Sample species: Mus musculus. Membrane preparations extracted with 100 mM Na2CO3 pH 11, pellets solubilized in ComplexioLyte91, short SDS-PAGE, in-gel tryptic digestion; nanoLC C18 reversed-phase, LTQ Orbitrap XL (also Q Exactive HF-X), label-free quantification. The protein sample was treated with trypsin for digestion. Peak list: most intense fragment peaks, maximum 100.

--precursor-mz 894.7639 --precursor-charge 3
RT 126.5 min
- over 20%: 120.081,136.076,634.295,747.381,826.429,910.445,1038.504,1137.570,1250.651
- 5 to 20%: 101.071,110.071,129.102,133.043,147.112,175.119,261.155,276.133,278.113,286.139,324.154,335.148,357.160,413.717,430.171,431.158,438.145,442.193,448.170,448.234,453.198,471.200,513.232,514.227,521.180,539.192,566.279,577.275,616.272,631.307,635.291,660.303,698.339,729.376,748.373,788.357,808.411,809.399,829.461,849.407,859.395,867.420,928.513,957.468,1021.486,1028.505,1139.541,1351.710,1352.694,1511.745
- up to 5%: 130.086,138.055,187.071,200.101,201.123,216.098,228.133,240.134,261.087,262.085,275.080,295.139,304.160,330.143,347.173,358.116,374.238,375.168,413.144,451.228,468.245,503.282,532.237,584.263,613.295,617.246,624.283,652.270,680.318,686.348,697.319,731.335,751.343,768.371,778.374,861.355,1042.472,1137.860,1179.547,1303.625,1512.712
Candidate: EGVYTVFAPTNEAFQAMPPEELNK
Confidence: 0.99
Chemical formula: C121H180N28O39S
Theoretical neutral mass: 2681.2683 Da
Matched intensity: 37%
Backbone bonds with an ion: 12 of 23
Organism: Mus musculus
Measured neutral mass: 2681.270 Da
Fragment ions:
Q immonium: 101.071
F immonium: 120.081
y1-H2O: 129.102
y1-NH3: 130.086
Y immonium: 136.076
y1: 147.112
b2: 187.071
y2: 261.155
b3: 286.139
int(PPE): 324.154
y3: 374.238
y7++: 413.717
int(PTNE): 442.193
int(PPEE): 453.198
y4: 503.282
int(PTNEA): 513.232
b5-H2O: 532.237
int(PPEEL): 566.279
b6-H2O: 631.307
y6: 729.376
b7-H2O: 778.374
y7-H2O: 808.411
y7-NH3: 809.399
y7: 826.429
b8-H2O: 849.407
b8: 867.420
y8: 957.468
y9: 1028.505
y10-NH3: 1139.541
y11: 1303.625